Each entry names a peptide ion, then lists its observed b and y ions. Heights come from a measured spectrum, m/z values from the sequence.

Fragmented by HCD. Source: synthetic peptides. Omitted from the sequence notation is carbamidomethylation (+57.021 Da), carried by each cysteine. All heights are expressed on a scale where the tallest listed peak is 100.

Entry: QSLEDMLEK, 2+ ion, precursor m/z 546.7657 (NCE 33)
<p m="147.113" h="52.98"/> = y1
<p m="216.098" h="15.00"/> = b2
<p m="276.155" h="54.00"/> = y2
<p m="329.182" h="4.00"/> = b3
<p m="389.239" h="34.01"/> = y3
<p m="439.220" h="7.00"/> = y7^2
<p m="520.280" h="50.00"/> = y4
<p m="573.251" h="1.00"/> = b5
<p m="635.307" h="93.02"/> = y5
<p m="764.349" h="100.00"/> = y6
<p m="877.434" h="45.00"/> = y7
<p m="946.419" h="6.00"/> = b8
<p m="964.466" h="24.00"/> = y8

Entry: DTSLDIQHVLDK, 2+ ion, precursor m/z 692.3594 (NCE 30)
<p m="147.113" h="24.00"/> = y1
<p m="217.082" h="29.00"/> = b2
<p m="262.140" h="40.99"/> = y2
<p m="304.114" h="21.00"/> = b3
<p m="370.208" h="2.00"/> = y6^2
<p m="375.224" h="40.99"/> = y3
<p m="417.198" h="8.00"/> = b4
<p m="426.751" h="6.00"/> = y7^2
<p m="474.292" h="25.00"/> = y4
<p m="484.264" h="17.00"/> = y8^2
<p m="532.225" h="26.00"/> = b5
<p m="540.806" h="29.00"/> = y9^2
<p m="584.322" h="64.01"/> = y10^2
<p m="611.351" h="47.00"/> = y5
<p m="634.846" h="23.00"/> = y11^2
<p m="645.309" h="7.00"/> = b6
<p m="739.410" h="38.99"/> = y6
<p m="773.368" h="3.00"/> = b7
<p m="852.494" h="43.99"/> = y7
<p m="910.427" h="14.00"/> = b8
<p m="967.521" h="100.00"/> = y8
<p m="1009.495" h="16.00"/> = b9
<p m="1080.605" h="30.00"/> = y9
<p m="1122.579" h="11.00"/> = b10
<p m="1167.637" h="36.01"/> = y10
<p m="1237.606" h="8.00"/> = b11

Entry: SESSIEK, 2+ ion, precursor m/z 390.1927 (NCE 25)
<p m="147.113" h="7.00"/> = y1
<p m="217.082" h="35.01"/> = b2
<p m="276.155" h="10.00"/> = y2
<p m="304.114" h="2.00"/> = b3
<p m="389.239" h="4.00"/> = y3
<p m="476.271" h="8.00"/> = y4
<p m="563.304" h="100.00"/> = y5
<p m="692.346" h="9.00"/> = y6

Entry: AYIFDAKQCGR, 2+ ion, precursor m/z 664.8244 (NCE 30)
<p m="175.119" h="4.00"/> = y1
<p m="232.140" h="4.00"/> = y2
<p m="235.108" h="87.99"/> = b2
<p m="324.666" h="1.00"/> = y5^2
<p m="348.192" h="34.01"/> = b3
<p m="360.185" h="13.00"/> = y6^2
<p m="392.171" h="13.00"/> = y3
<p m="405.213" h="2.00"/> = b7^2
<p m="417.698" h="12.00"/> = y7^2
<p m="491.232" h="60.99"/> = y8^2
<p m="495.260" h="2.00"/> = b4
<p m="520.230" h="28.00"/> = y4
<p m="547.774" h="66.99"/> = y9^2
<p m="610.287" h="5.00"/> = b5
<p m="629.306" h="21.00"/> = y10^2
<p m="648.325" h="28.00"/> = y5
<p m="681.324" h="3.00"/> = b6
<p m="719.362" h="52.98"/> = y6
<p m="834.389" h="68.02"/> = y7
<p m="937.478" h="3.00"/> = b8
<p m="981.457" h="100.00"/> = y8
<p m="1094.541" h="33.01"/> = y9

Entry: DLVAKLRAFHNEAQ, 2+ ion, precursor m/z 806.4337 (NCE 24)
<p m="147.076" h="7.00"/> = y1
<p m="218.114" h="5.00"/> = y2
<p m="229.118" h="10.00"/> = b2
<p m="328.187" h="8.00"/> = b3
<p m="399.224" h="4.00"/> = b4
<p m="461.199" h="7.00"/> = y4
<p m="576.338" h="3.00"/> = b10^2
<p m="598.258" h="14.00"/> = y5
<p m="607.325" h="3.00"/> = y10^2
<p m="633.359" h="16.00"/> = b11^2
<p m="640.403" h="5.00"/> = b6
<p m="642.844" h="9.00"/> = y11^2
<p m="692.378" h="9.00"/> = y12^2
<p m="697.881" h="48.00"/> = b12^2
<p m="733.399" h="100.00"/> = b13^2
<p m="745.326" h="4.00"/> = y6
<p m="748.920" h="17.00"/> = y13^2
<p m="796.504" h="6.00"/> = b7
<p m="816.363" h="5.00"/> = y7
<p m="867.541" h="6.00"/> = b8
<p m="972.465" h="7.00"/> = y8
<p m="1014.609" h="13.00"/> = b9
<p m="1085.549" h="8.00"/> = y9
<p m="1151.668" h="15.00"/> = b10
<p m="1213.644" h="5.00"/> = y10
<p m="1265.711" h="2.00"/> = b11
<p m="1284.681" h="5.00"/> = y11
<p m="1465.791" h="2.00"/> = b13

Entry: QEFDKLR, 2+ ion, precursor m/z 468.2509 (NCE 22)
<p m="175.119" h="25.00"/> = y1
<p m="258.108" h="40.99"/> = b2
<p m="266.166" h="1.00"/> = y4^2
<p m="288.203" h="21.00"/> = y2
<p m="339.700" h="30.00"/> = y5^2
<p m="404.222" h="13.00"/> = y6^2
<p m="405.177" h="7.00"/> = b3
<p m="416.298" h="60.01"/> = y3
<p m="520.204" h="9.00"/> = b4
<p m="531.325" h="31.01"/> = y4
<p m="678.393" h="100.00"/> = y5
<p m="761.383" h="4.00"/> = b6
<p m="807.436" h="13.00"/> = y6